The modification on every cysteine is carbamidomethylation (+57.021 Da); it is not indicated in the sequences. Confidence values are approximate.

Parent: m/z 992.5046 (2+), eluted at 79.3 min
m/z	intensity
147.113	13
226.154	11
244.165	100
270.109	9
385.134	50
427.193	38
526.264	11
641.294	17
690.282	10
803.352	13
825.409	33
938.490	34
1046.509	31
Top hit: TSTHVDLALPGDDAYALPK [0.90]
Molecular formula: C88H138N22O30
Calculated mass: 1982.9949 Da
Precursor error: -0.1 ppm
Share of listed intensity explained: 94%
Peak labels: 147.113: y(1), 226.154: y(2)-18, 244.165: y(2), 270.109: internal PGD, 385.134: internal PGDD, 427.193: b(4), 526.264: b(5), 641.294: b(6), 825.409: b(8), 938.490: b(9), 1046.509: y(10)

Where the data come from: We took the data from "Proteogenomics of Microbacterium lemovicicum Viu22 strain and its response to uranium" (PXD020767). The biological material was derived from Microbacterium sp. LEw-1055. Conditions of this sample: strain: Viu22. Digestion of the proteins employed trypsin. Spectra from Q Exactive HF.